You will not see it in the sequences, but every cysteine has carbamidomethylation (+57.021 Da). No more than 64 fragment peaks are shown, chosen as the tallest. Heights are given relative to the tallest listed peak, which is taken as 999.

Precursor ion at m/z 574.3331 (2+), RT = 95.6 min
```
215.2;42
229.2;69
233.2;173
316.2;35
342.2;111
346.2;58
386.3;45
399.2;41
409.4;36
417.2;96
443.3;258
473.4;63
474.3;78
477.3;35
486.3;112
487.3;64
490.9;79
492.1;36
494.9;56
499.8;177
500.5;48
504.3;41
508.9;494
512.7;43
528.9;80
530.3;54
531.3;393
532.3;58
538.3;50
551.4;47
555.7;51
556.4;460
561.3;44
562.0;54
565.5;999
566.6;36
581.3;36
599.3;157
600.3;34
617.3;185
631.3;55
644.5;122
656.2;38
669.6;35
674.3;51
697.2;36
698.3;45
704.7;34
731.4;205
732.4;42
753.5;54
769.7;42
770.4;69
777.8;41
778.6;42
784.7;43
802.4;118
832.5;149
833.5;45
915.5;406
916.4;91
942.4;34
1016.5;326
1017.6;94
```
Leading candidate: SN[+0.9840]LTSLGKLTL
Estimated confidence: very high
Mass error: +1.8 ppm | Intensity explained: 67% | Protein match: Carboxypeptidase N subunit 2 (CPN2, P22792) | Precursor neutral mass: 1146.652 Da | Residues whose order the peaks leave open: S1-N2
Peak assignments: 233.2 = y2, 346.2 = y3, 474.3 = y4, 531.3 = y5, 644.5 = y6, 731.4 = y7, 832.5 = y8, 473.4 = y9 2+, 316.2 = b3, 417.2 = b4, 504.3 = b5, 617.3 = b6, 674.3 = b7, 802.4 = b8, 915.5 = b9, 1016.5 = b10, 508.9 = b10 2+, 215.2 = y2-H2O, 399.2 = b4-H2O, 486.3 = b5-H2O, 599.3 = b6-H2O, 656.2 = b7-H2O, 499.8 = b10-H2O 2+, 565.5 = precursor-H2O 2+, 532.3 = y5 13C, 732.4 = y7 13C, 833.5 = y8 13C, 916.4 = b9 13C, 1017.6 = b10 13C

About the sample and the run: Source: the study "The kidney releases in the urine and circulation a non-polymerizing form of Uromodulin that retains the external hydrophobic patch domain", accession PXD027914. Sampled organism(s): Homo sapiens. The sample: method: Orbitrap Fusion Lumos, chymotrypsin digest, CID. The protein sample was treated with chymotrypsin for digestion. Fragmentation method: CID. Expect fragment mass errors of up to 0.5 m/z.